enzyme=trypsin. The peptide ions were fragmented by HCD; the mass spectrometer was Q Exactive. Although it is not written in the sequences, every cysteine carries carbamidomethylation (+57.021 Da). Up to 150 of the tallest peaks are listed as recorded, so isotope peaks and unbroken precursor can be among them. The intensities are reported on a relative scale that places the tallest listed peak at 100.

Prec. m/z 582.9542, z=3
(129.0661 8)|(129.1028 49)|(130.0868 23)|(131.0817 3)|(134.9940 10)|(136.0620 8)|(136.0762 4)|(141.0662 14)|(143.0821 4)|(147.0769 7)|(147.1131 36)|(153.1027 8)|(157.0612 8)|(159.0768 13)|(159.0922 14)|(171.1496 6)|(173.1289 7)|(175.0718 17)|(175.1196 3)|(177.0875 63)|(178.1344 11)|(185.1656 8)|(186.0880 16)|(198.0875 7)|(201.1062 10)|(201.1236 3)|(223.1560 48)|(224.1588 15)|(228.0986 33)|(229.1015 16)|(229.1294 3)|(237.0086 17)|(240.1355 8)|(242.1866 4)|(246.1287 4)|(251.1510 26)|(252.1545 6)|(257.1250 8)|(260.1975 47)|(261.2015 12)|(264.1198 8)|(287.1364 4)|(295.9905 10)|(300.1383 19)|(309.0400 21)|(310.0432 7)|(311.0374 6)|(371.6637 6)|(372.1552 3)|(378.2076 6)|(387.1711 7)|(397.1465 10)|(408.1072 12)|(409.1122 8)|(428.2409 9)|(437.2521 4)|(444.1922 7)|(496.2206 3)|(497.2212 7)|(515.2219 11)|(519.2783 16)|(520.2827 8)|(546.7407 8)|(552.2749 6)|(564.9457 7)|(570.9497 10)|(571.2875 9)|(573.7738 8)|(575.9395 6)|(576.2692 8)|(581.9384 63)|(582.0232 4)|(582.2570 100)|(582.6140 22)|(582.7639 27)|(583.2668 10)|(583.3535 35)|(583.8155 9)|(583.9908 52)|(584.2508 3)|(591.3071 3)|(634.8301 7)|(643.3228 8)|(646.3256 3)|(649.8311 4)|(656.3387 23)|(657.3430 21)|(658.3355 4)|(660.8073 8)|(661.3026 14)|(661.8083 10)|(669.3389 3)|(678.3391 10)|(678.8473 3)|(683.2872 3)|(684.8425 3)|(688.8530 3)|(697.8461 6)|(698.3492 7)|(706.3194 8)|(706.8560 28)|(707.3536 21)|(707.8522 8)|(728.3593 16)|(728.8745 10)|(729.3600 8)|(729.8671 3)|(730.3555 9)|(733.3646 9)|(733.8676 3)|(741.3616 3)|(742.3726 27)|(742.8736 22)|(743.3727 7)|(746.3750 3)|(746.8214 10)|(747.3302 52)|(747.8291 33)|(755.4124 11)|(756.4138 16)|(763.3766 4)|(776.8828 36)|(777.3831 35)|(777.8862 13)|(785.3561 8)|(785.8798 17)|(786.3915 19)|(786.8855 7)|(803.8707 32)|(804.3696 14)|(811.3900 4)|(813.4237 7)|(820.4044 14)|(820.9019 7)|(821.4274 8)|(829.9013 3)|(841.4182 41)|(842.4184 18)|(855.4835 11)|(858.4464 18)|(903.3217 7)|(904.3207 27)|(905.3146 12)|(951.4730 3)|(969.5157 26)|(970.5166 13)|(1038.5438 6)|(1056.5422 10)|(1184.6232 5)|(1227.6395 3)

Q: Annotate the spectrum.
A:
159.0768	y2-H2O
177.0875	y2
186.0880	b3
229.1294	a4
257.1250	b4
264.1198	y3
287.1364	int ASGA
300.1383	int PMA
372.1552	b5
387.1711	int PMAS
444.1922	int PMASG
634.8301	b13++
669.3389	b14-H2O++
678.3391	b14++
697.8461	b15-H2O++
698.3492	b15-H2O++ isotope
706.8560	b15++
707.3536	b15++ isotope
707.8522	b15++ 2nd isotope
733.3646	b16-H2O++
733.8676	b16-H2O++ isotope
742.3726	b16++
742.8736	b16++ isotope
743.3727	b16++ 2nd isotope
776.8828	b17-H2O++
777.3831	b17-H2O++ isotope
777.8862	b17-H2O++ 2nd isotope
813.4237	a9
820.4044	b18-H2O++
820.9019	b18-H2O++ isotope
841.4182	b9
842.4184	b9 isotope
969.5157	b10
970.5166	b10 isotope

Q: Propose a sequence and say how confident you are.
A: GGAADARELKPMASGASSA [0.99]